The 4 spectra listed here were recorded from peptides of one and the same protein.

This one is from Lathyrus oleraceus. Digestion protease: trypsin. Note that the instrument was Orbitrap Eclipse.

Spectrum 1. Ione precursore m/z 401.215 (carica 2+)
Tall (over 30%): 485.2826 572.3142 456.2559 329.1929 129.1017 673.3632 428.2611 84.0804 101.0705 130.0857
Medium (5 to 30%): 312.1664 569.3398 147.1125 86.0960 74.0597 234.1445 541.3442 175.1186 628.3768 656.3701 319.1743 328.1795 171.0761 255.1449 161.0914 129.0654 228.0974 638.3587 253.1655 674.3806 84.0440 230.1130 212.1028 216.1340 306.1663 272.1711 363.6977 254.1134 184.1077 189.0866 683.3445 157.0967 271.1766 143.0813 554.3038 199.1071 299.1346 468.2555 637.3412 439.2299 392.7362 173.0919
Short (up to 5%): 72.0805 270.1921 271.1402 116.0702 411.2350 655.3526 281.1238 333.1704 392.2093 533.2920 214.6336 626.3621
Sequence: GATSGVGPR, probability 99%
Peaks accounted for:
m/z 72.08: imm. V
m/z 74.06: imm. T
m/z 101.07: a2
m/z 129.07: b2
m/z 129.10: GV-CO internal
m/z 157.10: GV internal
m/z 161.09: TS-CO internal
m/z 171.08: TS-H2O internal
m/z 173.09: AT internal
m/z 175.12: y1
m/z 189.09: TS internal
m/z 212.10: b3-H2O
m/z 214.63: y4++
m/z 230.11: b3
m/z 255.14: y2-NH3
m/z 272.17: y2
m/z 299.13: b4-H2O
m/z 312.17: y3-NH3
m/z 328.18: y7-H2O++
m/z 329.19: y3
m/z 363.70: y8-H2O++
m/z 392.21: p-H2O++
m/z 411.24: y4-NH3
m/z 428.26: y4
m/z 468.26: y5-NH3
m/z 485.28: y5
m/z 554.30: y6-H2O
m/z 572.31: y6
m/z 655.35: y7-H2O
m/z 673.36: y7
Likely also present: LRGEISK, charge 2, m/z 401.74; its peaks: y1 147.11, y2 234.14, b2 270.19, b4 456.26, y5 533.29, b5 569.34, b6 656.37

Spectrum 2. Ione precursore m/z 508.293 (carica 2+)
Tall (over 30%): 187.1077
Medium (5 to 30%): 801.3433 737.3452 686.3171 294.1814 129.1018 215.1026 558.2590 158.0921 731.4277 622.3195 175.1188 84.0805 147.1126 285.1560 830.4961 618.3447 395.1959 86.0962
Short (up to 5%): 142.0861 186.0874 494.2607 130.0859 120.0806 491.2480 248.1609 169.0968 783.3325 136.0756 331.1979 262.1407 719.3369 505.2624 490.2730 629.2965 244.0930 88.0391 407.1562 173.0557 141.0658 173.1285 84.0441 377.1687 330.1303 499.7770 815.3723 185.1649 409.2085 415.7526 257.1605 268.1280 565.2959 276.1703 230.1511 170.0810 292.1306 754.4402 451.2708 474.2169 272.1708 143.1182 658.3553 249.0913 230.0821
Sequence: NAVILKDDK, probability 99%
Peaks accounted for:
m/z 84.08: imm. K-NH3
m/z 86.10: imm. L/I
m/z 88.04: imm. D
m/z 129.10: y1-H2O
m/z 130.09: y1-NH3
m/z 147.11: y1
m/z 158.09: a2
m/z 186.09: b2
m/z 257.16: a3
m/z 262.14: y2
m/z 268.13: b3-NH3
m/z 285.16: b3
m/z 377.17: y3
m/z 415.75: y7++
m/z 451.27: y8++
m/z 499.78: p-NH3++
m/z 505.26: y4
m/z 618.34: y5
m/z 731.43: y6
m/z 754.44: b7
m/z 830.50: y7
Likely also present: DVDGAYM[Oxidation]TK, charge 2, m/z 508.22; its peaks: b2 215.10, y2 248.16, b3 330.13, y3 395.20, y4 558.26, y5 629.30, y6 686.32, y7 801.34

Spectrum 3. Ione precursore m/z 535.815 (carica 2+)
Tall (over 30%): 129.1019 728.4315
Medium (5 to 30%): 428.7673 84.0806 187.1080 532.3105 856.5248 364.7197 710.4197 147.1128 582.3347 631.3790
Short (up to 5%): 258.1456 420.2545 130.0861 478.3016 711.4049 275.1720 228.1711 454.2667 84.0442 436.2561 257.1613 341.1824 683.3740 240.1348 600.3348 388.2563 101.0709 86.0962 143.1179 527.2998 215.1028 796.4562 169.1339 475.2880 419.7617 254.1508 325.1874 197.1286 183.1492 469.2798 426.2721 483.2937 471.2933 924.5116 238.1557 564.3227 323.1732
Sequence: DVKPVGSLQK, probability 99%
Peaks accounted for:
m/z 84.04: imm. Q-NH3
m/z 84.08: imm. K-NH3
m/z 86.10: imm. L/I
m/z 101.07: imm. Q
m/z 129.10: y1-H2O
m/z 130.09: y1-NH3
m/z 147.11: y1
m/z 169.13: PV-CO internal
m/z 187.11: a2
m/z 197.13: PV internal
m/z 215.10: b2
m/z 228.17: VK internal
m/z 254.15: PVG internal
m/z 257.16: y2-H2O
m/z 258.15: y2-NH3
m/z 275.17: y2
m/z 325.19: b3-H2O
m/z 341.18: PVGS internal
m/z 364.72: y7++
m/z 388.26: y3
m/z 419.76: y8-H2O++
m/z 420.25: y8-NH3++
m/z 428.77: y8++
m/z 454.27: PVGSL internal
m/z 475.29: y4
m/z 478.30: y9++
m/z 527.30: p-NH3++
m/z 532.31: y5
m/z 631.38: y6
m/z 683.37: b7
m/z 710.42: y7-H2O
m/z 711.40: y7-NH3
m/z 728.43: y7
m/z 796.46: b8
m/z 856.52: y8
m/z 924.51: b9

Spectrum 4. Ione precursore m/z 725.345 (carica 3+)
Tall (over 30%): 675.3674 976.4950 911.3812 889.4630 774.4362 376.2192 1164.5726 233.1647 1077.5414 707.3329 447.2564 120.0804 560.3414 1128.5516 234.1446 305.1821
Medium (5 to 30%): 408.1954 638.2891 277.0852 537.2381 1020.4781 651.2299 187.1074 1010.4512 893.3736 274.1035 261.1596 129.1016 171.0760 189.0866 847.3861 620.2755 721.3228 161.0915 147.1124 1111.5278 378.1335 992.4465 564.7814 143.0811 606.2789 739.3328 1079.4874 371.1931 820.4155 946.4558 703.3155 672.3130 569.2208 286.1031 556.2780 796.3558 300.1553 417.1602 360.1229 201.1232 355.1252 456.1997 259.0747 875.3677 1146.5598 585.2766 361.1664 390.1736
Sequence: FLM[Oxidation]ETTGDVSTSDVDLAAASK, probability 99%
Peaks accounted for:
m/z 120.08: imm. F
m/z 129.10: y1-H2O
m/z 143.08: AA internal
m/z 147.11: y1
m/z 161.09: ST-CO internal
m/z 171.08: ST-H2O internal
m/z 187.11: VS internal
m/z 189.09: ST internal
m/z 233.16: a2
m/z 234.14: y2
m/z 259.07: M[Oxidation]E-H2O internal
m/z 261.16: b2
m/z 274.10: TGD internal
m/z 277.09: M[Oxidation]E internal
m/z 300.16: DLA internal
m/z 305.18: y3
m/z 360.12: M[Oxidation]ET-H2O internal
m/z 371.19: DLAA internal
m/z 376.22: y4
m/z 378.13: M[Oxidation]ET internal
m/z 408.20: b3
m/z 417.16: SDVD internal
m/z 447.26: y5
m/z 537.24: b4
m/z 560.34: y6
m/z 620.28: b5-H2O
m/z 638.29: b5
m/z 675.37: y7
m/z 721.32: b6-H2O
m/z 739.33: b6
m/z 774.44: y8
m/z 796.36: b7
m/z 847.39: b8-CH4SO
m/z 889.46: y9
m/z 893.37: b8-H2O
m/z 911.38: b8
m/z 946.46: b9-CH4SO
m/z 976.50: y10
m/z 992.45: b9-H2O
m/z 1010.45: b9
m/z 1077.54: y11
m/z 1146.56: y12-H2O
m/z 1164.57: y12

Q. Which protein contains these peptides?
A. Translation initiation factor IF-2, chloroplastic (KIW84_010146, A0A9D4YJ53, Pisum sativum).

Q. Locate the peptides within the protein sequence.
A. DVKPVGSLQK (194-203), NAVILKDDK (287-295), GATSGVGPR (354-362), FLMETTGDVSTSDVDLAAASK (838-858).

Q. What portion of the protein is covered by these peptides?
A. Of the 1022 residues in the protein, the peptides cover 49, or 5%.